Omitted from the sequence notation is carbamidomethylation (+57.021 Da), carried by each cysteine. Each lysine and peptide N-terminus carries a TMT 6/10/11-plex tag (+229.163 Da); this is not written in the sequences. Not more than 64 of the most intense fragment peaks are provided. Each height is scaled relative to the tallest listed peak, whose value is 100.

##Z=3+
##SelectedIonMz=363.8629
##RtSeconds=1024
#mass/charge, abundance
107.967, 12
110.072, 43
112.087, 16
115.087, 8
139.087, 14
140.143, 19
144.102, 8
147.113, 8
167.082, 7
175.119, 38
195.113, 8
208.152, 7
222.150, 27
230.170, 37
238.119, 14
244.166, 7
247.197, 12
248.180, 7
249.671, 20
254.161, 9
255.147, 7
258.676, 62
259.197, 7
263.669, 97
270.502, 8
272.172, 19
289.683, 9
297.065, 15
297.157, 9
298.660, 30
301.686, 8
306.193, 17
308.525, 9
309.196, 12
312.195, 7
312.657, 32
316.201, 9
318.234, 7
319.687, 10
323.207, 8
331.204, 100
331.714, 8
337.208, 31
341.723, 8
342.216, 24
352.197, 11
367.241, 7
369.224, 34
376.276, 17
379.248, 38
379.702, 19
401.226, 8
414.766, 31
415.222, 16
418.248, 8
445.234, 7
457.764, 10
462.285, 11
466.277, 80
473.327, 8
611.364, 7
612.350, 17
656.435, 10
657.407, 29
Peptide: GRT[Phospho]PPPR (confidence 99%)
PTMs: phosphorylation on T3; Monoisotopic mass: 1088.5695 Da; Mass error: -2.4 ppm; Cleavages seen: 5 of 6; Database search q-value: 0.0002; Source protein: Ribonuclease 3 (Drosha, Q5HZJ0); Location: 270-276; Protein's organism: Mus musculus; Precursor neutral mass: 1088.567 Da
Peak assignments: precursor-98^3 = 331.204, b3-98^2 = 263.669, y4 = 466.277, y1 = 175.119, whole tag = 230.170, y3 = 369.224, b3^2 = 312.657, b2^2 = 222.150, y2 = 272.172, Imm-R-17 = 112.087, y3-17 = 352.197, y2-18 = 254.161, a1 = 259.197, b4-98^2 = 312.195, y2-17 = 255.147

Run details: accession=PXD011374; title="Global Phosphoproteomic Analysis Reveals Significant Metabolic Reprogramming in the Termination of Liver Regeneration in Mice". The origin of the sample is Mus musculus. Recorded for this sample: material: liver; extract: phosphopeptides (IMAC enrichment). Enzymatic digestion was performed using trypsin. Fragmentation by HCD; spectra measured on Q Exactive Plus.